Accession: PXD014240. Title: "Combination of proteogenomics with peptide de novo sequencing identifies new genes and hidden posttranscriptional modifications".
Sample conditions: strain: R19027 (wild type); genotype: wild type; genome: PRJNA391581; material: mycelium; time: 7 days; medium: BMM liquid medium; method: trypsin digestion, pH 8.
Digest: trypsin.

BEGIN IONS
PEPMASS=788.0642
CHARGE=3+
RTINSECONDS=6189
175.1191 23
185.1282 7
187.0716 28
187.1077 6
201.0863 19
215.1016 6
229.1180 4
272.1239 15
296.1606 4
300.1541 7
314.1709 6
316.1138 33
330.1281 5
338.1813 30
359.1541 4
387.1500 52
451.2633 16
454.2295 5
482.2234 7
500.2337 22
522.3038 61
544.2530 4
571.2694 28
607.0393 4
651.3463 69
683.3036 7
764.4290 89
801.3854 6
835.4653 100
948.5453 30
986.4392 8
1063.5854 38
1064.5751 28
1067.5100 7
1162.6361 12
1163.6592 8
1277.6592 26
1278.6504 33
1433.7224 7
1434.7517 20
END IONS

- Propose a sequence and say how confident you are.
  DAEALATEQGVDVDLALEALYR
Assignment confidence: 0.99

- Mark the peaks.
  {"175.1191": "y1", "185.1282": "internal AL", "187.0716": "b2", "187.1077": "internal VD-CO", "201.0863": "internal AE", "215.1016": "internal VD", "229.1180": "internal DL", "272.1239": "internal AEA", "296.1606": "internal EAL-H2O", "300.1541": "internal DLA", "314.1709": "internal EAL", "316.1138": "b3", "330.1281": "internal DVD", "338.1813": "y2", "359.1541": "a4", "387.1500": "b4", "451.2633": "y3", "482.2234": "b5-H2O", "500.2337": "b5", "522.3038": "y4", "571.2694": "b6", "651.3463": "y5", "764.4290": "y6", "835.4653": "y7", "948.5453": "y8", "986.4392": "b10", "1063.5854": "y9", "1067.5100": "b11-H2O", "1162.6361": "y10", "1277.6592": "y11"}

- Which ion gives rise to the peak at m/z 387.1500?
  m/z 387.1500 is b4: the first 4 residues (DAEA), charge 1+.

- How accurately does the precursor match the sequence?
  +0.3 ppm, based on a calculated m/z of 788.0639.